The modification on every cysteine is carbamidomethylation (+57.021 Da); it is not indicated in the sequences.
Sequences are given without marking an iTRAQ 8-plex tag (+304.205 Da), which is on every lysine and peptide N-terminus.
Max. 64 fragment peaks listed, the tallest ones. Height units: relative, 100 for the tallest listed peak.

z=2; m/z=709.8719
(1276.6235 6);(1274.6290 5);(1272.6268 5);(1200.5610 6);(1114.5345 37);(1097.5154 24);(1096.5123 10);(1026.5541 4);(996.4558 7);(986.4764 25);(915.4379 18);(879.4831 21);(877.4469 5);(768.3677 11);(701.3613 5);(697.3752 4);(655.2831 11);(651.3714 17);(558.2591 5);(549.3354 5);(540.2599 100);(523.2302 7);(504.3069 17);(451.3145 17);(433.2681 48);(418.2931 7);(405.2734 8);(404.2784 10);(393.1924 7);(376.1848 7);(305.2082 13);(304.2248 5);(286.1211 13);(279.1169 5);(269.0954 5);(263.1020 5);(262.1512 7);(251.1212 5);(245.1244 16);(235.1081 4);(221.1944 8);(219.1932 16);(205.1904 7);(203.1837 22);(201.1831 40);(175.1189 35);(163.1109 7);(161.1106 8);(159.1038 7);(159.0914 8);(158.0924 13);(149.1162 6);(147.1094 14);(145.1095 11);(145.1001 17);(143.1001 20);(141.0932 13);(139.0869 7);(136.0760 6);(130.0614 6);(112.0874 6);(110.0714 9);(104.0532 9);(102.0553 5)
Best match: QAFIDFMSR
Probability correct: 99%
Alternative assignments: n/a
Modified residues: only the fixed ones
Chemical formula: C57[13C]7H99N16[15N]O17S
Theoretical neutral mass: 1417.7331 Da
Backbone bonds with an ion: 8 of 8
Neutral mass: 1417.729 Da
Specificity: one end was not made by the enzyme
Annotation: 540.2599 [y4] | 433.2681 [b1] | 175.1189 [y1] | 986.4764 [y8] | 879.4831 [b5] | 915.4379 [y7] | 651.3714 [b3] | 504.3069 [b2] | 245.1244 [y2-NH3] | 158.0924 [y1-NH3] | 655.2831 [y5] | 768.3677 [y6] | 104.0532 [Imm-M] | 405.2734 [a1] | 262.1512 [y2] | 393.1924 [y3] | 523.2302 [y4-NH3] | 376.1848 [internal-FID] | 112.0874 [Imm-R-NH3] | 701.3613 [precursor-NH3++] | 251.1212 [internal-FM-CO] | 263.1020 [internal-DF] | 279.1169 [internal-FM] | 1026.5541 [b6] | 235.1081 [internal-DF-CO]

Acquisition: Source organism: Homo sapiens. Enzyme: trypsin. Instrument: Q Exactive.